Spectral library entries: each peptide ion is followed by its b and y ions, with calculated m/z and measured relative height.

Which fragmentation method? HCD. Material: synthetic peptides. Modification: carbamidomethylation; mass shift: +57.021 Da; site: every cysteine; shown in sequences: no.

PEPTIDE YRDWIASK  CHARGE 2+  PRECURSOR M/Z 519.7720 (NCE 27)
147.113=426(y1) 234.145=766(y2)
305.182=417(y3) 320.172=60(b2)
367.685=18(b5^2) 403.203=48(b6^2)
418.266=55(y4) 435.199=185(b3)
446.719=35(b7^2) 604.345=161(y5)
621.278=176(b4) 719.372=96(y6)
734.362=611(b5) 805.399=999(b6)
892.431=528(b7)

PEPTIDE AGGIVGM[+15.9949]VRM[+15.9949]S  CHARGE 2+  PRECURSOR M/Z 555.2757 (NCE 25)
106.050=3(y1) 129.066=26(b2)
186.087=134(b3) 253.085=58(y2)
299.171=808(b4) 328.149=5(y5^2)
356.659=5(y6^2) 398.240=308(b5)
406.194=231(y7^2) 409.186=155(y3)
429.237=10(b9^2) 455.261=27(b6)
462.736=77(y8^2) 491.246=86(y9^2)
502.754=45(b10^2) 508.255=104(y4)
519.757=60(y10^2) 602.297=30(b7)
655.290=78(y5) 701.365=29(b8)
712.312=999(y6) 811.380=879(y7)
857.466=28(b9) 924.464=13(y8)
981.486=18(y9) 1038.507=8(y10)

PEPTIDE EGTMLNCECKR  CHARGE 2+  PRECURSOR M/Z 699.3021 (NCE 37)
175.119=354(y1) 187.071=98(b2)
288.119=428(b3) 303.214=62(y2)
376.663=46(y5^2) 433.684=74(y6^2)
463.245=178(y3) 490.226=73(y7^2)
555.746=53(y8^2) 592.287=163(y4)
752.318=397(y5) 866.361=999(y6)
979.445=619(y7) 1110.485=161(y8)
1211.533=25(y9) 1268.554=23(y10)

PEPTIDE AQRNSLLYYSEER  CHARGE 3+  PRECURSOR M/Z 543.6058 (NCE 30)
175.119=178(y1) 260.622=15(y4^2)
279.143=42(b5^2) 304.162=180(y2)
335.685=88(b6^2) 342.153=49(y5^2)
392.227=20(b7^2) 423.685=58(y6^2)
433.204=129(y3) 470.247=17(b4)
520.236=784(y4) 557.279=164(b5)
670.363=580(b6) 683.299=999(y5)
715.357=63(y11^2) 783.447=631(b7)
846.363=817(y6) 946.510=269(b8)
959.447=250(y7)